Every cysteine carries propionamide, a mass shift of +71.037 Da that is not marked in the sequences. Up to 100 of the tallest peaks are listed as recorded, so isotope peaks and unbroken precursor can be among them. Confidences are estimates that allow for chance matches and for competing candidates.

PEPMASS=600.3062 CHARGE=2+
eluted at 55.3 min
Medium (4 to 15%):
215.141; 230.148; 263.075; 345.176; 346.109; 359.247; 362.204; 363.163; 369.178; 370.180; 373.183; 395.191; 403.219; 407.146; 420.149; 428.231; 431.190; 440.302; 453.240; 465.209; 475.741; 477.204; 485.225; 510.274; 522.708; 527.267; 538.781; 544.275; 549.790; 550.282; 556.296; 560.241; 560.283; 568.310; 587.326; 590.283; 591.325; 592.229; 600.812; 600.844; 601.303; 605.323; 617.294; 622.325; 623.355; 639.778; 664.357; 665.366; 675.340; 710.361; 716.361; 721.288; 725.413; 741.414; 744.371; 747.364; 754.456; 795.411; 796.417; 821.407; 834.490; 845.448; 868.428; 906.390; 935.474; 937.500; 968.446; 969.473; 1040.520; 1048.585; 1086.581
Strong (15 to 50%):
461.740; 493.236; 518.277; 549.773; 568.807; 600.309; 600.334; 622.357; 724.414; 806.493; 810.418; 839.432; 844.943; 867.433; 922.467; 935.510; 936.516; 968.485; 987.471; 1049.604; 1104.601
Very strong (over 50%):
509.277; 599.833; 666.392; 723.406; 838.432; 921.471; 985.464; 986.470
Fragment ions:
838.432  y7
985.464  y8
986.470  y8 isotope
509.277  y4
921.471  y8-CH4SO
723.406  y6
839.432  y7 isotope
622.357  y5
987.471  y8 2nd isotope
493.236  y8++
922.467  y8-CH4SO isotope
549.773  y9++
724.414  y6 isotope
725.413  y6 2nd isotope
362.204  y3
345.176  y3-NH3
623.355  y5 isotope
560.241  b5-H2O
605.323  y5-NH3
230.148  y2-H2O
215.141  b2
968.446  y8-NH3
477.204  b4
821.407  y7-NH3
Call: TLM(ox)DTLFNTK 99%
Calculated monoisotopic mass: 1198.5904 Da
Intensity explained: 40%
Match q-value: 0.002
Termini: one end was not made by the enzyme

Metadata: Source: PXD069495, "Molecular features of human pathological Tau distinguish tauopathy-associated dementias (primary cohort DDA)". Sample organism: Homo sapiens. Recorded for this sample: material: cerebral cortex; clinical group: chronic traumatic encephalopathy; extract: sarkosyl-insoluble fraction. The proteins had been digested by trypsin. Analysis was carried out on timsTOF Pro.